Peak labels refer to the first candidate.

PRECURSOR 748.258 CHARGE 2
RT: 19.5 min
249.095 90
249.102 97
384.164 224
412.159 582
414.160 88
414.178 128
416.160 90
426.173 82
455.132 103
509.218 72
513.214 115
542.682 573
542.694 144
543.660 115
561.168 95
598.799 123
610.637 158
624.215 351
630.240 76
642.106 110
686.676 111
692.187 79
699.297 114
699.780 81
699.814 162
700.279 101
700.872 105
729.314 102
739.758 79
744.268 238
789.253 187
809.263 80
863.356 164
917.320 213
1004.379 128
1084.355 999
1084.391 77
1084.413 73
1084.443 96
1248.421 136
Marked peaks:
- y8, 1084.355
- b3, 412.159
- y8++, 542.682
- y9++, 624.215
- y6, 744.268
- a3, 384.164
- int PY[Phospho]GG, 455.132
- b2, 249.095
- b6, 809.263
- parent-NH3++, 739.758
- y4, 630.240
- b4, 509.218
Likeliest peptide: [Gln->pyro-Glu]-QHYPY[Phospho]GGPY[Phospho]DR
Confidence: confident
Other contenders: n/a
Modifications: cyclisation to pyroglutamate on the N-terminus, phosphorylation on Y5 and phosphorylation on Y9; Elemental formula: C62H80N16O24P2; Calculated mass: 1494.5007 Da; Bonds covered: 6 of 10; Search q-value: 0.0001; Precursor neutral mass: 1494.501 Da; Stretches of unproven order: Q1-H2, P8-R11

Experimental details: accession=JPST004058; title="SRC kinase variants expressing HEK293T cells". organism=Homo sapiens. Sample details: strain: HEK293T; material: cell lysate; extract: TiO2 phosphopeptide enrichment. The sample was digested using trypsin.